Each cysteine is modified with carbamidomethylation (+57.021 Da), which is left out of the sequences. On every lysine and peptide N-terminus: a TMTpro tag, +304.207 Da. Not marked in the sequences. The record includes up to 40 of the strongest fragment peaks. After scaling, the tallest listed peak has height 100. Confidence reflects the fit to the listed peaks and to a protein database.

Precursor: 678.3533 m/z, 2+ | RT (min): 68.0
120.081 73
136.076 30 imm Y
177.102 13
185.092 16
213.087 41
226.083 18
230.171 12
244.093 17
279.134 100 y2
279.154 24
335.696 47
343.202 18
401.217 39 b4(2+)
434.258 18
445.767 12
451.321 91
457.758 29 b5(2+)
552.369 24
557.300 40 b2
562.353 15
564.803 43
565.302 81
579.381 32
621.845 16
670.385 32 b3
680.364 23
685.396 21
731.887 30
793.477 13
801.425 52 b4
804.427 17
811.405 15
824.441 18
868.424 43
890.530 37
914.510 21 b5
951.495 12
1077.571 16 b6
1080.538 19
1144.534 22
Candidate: DHLMLYPY (confidence 95%)
Modifications: only the fixed ones
Elemental formula: C58[13C]7H95N11[15N]2O16S
Monoisotopic mass: 1354.6916 Da
Precursor mass error: +0.3 ppm
Bond coverage: 5 of 7
Organism: Mus musculus
Neutral mass: 1354.692 Da
Termini: one end was not made by the enzyme
Order taken from the database: D1-H2, P7-Y8

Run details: The sample was obtained from Mus musculus. The protease used was trypsin. Frag. method: HCD.